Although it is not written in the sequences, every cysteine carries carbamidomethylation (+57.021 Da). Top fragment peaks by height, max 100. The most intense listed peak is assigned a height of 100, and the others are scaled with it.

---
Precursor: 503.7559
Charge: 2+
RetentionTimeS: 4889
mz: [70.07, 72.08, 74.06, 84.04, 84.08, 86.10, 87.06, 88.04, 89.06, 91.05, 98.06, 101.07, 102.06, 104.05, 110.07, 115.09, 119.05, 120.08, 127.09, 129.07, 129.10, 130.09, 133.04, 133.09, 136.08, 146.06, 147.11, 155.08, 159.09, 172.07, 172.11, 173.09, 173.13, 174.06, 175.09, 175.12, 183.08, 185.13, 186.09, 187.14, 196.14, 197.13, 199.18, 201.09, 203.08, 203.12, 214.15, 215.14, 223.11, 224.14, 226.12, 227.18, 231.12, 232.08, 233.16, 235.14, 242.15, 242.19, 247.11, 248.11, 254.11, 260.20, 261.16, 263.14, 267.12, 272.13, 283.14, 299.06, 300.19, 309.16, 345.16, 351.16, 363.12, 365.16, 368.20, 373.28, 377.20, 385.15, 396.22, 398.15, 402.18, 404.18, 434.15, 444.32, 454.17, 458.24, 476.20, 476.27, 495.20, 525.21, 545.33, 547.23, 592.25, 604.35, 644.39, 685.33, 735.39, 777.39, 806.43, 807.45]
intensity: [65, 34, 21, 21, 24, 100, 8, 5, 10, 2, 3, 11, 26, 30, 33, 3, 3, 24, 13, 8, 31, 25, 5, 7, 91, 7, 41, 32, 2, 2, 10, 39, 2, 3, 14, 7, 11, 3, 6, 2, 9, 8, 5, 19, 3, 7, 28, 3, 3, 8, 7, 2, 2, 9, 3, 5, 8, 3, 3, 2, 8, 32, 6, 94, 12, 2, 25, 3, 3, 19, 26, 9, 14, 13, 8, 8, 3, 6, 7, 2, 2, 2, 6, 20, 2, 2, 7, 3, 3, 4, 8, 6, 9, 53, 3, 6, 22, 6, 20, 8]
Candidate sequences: {"EAAMCALLK": 0.99}
Mods: only the fixed ones; Elemental formula: C42H75N11O13S2; Share of listed intensity explained: 43%; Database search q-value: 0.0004; Source protein: ATPase family gene 2 protein homolog B (Afg2b, A0A7N9VSG0); Measured neutral mass: 1005.497 Da; Stretches of unproven order: E1-A2
Interpreted peaks: y1 147.11 | y2 260.20 | y3 373.28 | y4 444.32 | y5 604.35 | y6 735.39 | y6++ 368.20 | y7 806.43 | b2 201.09 | b3 272.13 | y1-H2O 129.10 | y1-NH3 130.09 | y2-H2O 242.19 | b2-H2O 183.08 | b3-H2O 254.11 | b4-H2O 385.15 | a1 102.06 | a2 173.09 | int CAL 345.16 | int AMC 363.12 | int AAMC 434.15 | int CALL 458.24 | int MCAL 476.20 | immonium E-H2O 84.04 | immonium K-NH3 84.08 | immonium L/I 86.10 | immonium M 104.05 | immonium C(cam) 133.04

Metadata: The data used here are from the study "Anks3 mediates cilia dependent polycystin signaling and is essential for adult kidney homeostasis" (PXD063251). Organism(s): Mus musculus. Conditions of this sample: strain: Pkd1 flox/flox; Pax8rtTA; TetOCre; material: primary kidney cell culture; extract: anti-Anks3 immunoprecipitate, 75 kDa gel band. Enzyme: trypsin. Measurements were performed with Q Exactive Plus as the instrument.